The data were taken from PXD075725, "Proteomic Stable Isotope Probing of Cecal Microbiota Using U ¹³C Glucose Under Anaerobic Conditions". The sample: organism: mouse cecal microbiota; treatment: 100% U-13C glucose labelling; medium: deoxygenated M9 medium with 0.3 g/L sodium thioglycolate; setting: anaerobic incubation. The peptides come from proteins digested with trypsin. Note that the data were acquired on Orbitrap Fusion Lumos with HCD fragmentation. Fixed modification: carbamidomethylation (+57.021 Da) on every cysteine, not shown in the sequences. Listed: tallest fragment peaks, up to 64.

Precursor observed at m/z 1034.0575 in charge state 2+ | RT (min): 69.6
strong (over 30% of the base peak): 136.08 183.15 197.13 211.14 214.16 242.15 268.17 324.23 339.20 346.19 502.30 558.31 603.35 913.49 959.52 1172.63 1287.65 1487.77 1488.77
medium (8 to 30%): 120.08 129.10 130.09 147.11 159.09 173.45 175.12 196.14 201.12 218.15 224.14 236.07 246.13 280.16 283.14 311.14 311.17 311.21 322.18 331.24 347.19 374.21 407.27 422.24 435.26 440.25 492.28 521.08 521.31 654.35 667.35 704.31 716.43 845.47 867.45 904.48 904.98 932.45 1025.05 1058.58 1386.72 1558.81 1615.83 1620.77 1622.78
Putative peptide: QLPIGATVDNVNELTGNLAK
ID confidence: 0.99
Modifications: none
Chemical formula: C89H151N25O31
Monoisotopic mass: 2066.1008 Da
Mass error: -0.2 ppm
Cleavages seen: 17 of 19
Neutral mass: 2066.100 Da
Ions assigned:
* 183.15 = internal LP-CO
* 913.49 = y18 2+
* 214.16 = a2
* 211.14 = internal LP
* 339.20 = b3
* 1287.65 = y12
* 268.17 = internal PIG
* 242.15 = b2
* 959.52 = y9
* 1172.63 = y11
* 603.35 = y6
* 1488.77 = y14 M+1
* 324.23 = internal LPI
* 1487.77 = y14
* 502.30 = y5
* 1615.83 = y16
* 1386.72 = y13
* 1025.05 = prec-H2O 2+
* 492.28 = b5-NH3
* 129.10 = y1-H2O
* 904.98 = y18-NH3 2+
* 147.11 = y1
* 716.43 = y7
* 224.14 = b2-H2O
* 218.15 = y2
* 440.25 = internal PIGAT
* 1058.58 = y10
* 322.18 = b3-NH3
* 311.21 = a3
* 904.48 = y18-H2O 2+
* 435.26 = b4-NH3
* 845.47 = y8
* 1558.81 = y15
* 201.12 = y2-NH3
* 331.24 = y3
* 130.09 = y1-NH3